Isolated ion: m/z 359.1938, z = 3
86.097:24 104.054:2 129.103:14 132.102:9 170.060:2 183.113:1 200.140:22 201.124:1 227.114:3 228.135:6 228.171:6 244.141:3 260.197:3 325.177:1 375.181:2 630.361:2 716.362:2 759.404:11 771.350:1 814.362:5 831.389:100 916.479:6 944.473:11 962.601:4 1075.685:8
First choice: SRMANRDLL
P(correct): 99%
Also possible: none found
Modified residues: none
Elemental formula: C43H78N16O14S
Theoretical neutral mass: 1074.5604 Da
Protein: Annexin A7 (ANXA7, P20073)
Residues: 384-392
Taxon: Homo sapiens
Neutral mass: 1074.560 Da
Residues the ladder does not order: S1-R2, N5-R6
Ions assigned: 86.10 immonium L/I | 104.05 immonium M | 132.10 y1 | 227.11 b2-NH3 | 244.14 b2 | 375.18 b3 | 630.36 y5 | 716.36 b6 | 814.36 b7-NH3 | 831.39 b7 | 916.48 a8 | 944.47 b8

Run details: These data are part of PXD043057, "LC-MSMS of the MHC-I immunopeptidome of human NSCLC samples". The analysed material came from Homo sapiens. Sample preparation did not include digestion with a protease. Spectra were acquired on orbitrap.